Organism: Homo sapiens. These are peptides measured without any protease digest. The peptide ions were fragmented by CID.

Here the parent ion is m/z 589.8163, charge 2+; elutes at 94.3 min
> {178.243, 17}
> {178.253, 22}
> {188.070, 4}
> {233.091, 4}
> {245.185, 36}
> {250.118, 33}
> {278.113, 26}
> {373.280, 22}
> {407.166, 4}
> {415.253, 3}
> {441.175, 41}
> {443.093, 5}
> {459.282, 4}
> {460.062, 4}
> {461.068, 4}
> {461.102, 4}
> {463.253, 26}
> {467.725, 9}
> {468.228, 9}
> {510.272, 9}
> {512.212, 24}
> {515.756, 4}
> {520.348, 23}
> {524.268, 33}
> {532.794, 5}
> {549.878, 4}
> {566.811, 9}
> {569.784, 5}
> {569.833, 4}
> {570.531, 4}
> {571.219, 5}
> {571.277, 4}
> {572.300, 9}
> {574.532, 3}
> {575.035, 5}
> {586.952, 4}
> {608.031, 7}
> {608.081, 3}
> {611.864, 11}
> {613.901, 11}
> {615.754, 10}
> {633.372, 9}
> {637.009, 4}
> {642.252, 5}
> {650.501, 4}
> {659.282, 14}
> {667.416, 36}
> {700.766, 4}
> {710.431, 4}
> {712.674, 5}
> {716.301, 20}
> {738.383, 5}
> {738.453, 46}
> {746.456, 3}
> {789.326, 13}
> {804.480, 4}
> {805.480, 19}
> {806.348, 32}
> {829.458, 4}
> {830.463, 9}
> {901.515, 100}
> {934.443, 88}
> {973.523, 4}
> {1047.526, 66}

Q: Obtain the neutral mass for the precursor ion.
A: (m/z − 1.00728) × 2 = 1177.618 Da.

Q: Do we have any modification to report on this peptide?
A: No.

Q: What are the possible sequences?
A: NYYAFFKLL (confidence 0.99)

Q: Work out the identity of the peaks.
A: 245.185 y_2 +LL, 373.280 y_3 +K, 520.348 y_4 +F, 667.416 y_5 +F, 738.453 y_6 +A, 901.515 y_7 +Y, 532.794 y_8(2+) +Y, 278.113 b_2 +NY, 441.175 b_3 +Y, 512.212 b_4 +A, 659.282 b_5 +F, 806.348 b_6 +F, 934.443 b_7 +K, 467.725 b_7(2+), 1047.526 b_8 +L, 524.268 b_8(2+), 642.252 b_5-NH3, 789.326 b_6-NH3, 515.756 b_8-NH3(2+), 250.118 a_2, 468.228 b_7(2+) isotope

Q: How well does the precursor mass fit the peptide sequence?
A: The error is +0.7 ppm, given a calculated m/z of 589.8159.

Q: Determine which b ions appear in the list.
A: b2, b3, b4, b5, b6, b7 and b8.